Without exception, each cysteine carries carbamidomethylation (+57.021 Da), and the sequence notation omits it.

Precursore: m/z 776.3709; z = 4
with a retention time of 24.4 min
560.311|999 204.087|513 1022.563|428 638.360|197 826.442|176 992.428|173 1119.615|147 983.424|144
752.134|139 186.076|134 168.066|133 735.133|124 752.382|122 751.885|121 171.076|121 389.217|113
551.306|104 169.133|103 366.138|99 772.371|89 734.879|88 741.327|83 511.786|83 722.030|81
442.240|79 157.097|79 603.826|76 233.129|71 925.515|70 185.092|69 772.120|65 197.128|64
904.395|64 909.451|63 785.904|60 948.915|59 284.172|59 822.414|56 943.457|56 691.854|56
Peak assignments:
1119.615,y10
560.311,y10(2+)
603.826,y11(2+)
551.306,y10-18(2+)
Ranking:
1. EQM[+15.9949]EQRINSENSFSEASSLSLKSSIER (confidence 0.60)
Observed mass: 3101.454 Da

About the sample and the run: Protease for the digest: trypsin. Fragmentation mode: HCD.